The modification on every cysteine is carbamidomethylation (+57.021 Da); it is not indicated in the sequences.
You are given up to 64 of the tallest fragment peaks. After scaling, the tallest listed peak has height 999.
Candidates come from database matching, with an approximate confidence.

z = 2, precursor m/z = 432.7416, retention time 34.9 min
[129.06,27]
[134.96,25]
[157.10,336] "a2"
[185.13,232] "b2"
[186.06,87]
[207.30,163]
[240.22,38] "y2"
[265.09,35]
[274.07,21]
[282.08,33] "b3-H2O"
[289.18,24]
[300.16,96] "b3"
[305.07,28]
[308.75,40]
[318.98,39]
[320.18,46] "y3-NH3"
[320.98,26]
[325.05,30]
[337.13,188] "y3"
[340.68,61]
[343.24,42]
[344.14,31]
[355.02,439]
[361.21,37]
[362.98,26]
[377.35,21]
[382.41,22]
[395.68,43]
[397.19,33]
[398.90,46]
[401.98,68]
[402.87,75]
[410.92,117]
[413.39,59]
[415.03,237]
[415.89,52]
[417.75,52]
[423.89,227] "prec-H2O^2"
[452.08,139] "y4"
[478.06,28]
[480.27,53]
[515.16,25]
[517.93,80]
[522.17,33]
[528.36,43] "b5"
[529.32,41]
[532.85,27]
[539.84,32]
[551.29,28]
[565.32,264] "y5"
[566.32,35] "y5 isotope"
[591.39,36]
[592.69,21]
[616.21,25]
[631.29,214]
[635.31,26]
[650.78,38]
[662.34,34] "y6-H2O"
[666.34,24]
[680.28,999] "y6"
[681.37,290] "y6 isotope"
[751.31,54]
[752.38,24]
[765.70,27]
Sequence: ALDLDPSK[+6.0201]
Match confidence: 99%
Theoretical neutral mass: 863.4696 Da; Intensity explained: 51%; From protein: 3-ketoacyl-CoA thiolase, mitochondrial (Acaa2, Q8BWT1); Position in protein: 333-340; Precursor neutral mass: 863.469 Da

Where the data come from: Derived from Mus musculus. Conditions of this sample: treatment: pulsed SILAC heavy lysine diet. Digested with trypsin. Fragmentation mode: CID. Fragment tolerance: 0.5 m/z.